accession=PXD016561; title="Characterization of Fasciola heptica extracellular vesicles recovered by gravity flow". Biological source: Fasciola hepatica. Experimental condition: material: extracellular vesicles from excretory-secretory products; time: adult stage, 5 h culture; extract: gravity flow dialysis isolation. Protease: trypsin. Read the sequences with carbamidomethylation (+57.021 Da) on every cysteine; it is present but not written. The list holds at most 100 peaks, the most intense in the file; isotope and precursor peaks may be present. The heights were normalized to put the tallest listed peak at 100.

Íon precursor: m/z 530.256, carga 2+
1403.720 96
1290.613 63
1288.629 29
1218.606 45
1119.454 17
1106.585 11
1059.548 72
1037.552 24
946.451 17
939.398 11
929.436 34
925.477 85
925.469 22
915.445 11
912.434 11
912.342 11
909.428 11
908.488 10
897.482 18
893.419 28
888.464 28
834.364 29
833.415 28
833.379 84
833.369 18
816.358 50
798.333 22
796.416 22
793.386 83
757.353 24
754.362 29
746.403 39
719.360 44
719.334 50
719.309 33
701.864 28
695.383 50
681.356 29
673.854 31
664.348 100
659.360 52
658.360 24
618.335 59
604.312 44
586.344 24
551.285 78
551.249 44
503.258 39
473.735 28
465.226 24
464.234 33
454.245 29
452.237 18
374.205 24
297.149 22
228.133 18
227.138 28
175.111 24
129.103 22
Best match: [+42.0106]-ALNDTEAQR (99%)
Mods: acetylation on the N-terminus; Molecular formula: C42H70N14O18; Calculated monoisotopic mass: 1058.4993 Da; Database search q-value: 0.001; Source protein: ATPase H+ transporting lysosomal 31 kDa V1 subunit E (D915_010873, A0A2H1BRQ1); Protein's organism: Fasciola hepatica; Neutral mass: 1058.497 Da; Residues the ladder does not order: E6-R9
Assigned peaks: 227.138 -> b2 | 465.226 -> y8-NH3(2+) | 473.735 -> y8(2+) | 503.258 -> y4 | 604.312 -> y5 | 719.334 -> y6 | 816.358 -> y7-NH3 | 833.379 -> y7 | 929.436 -> y8-NH3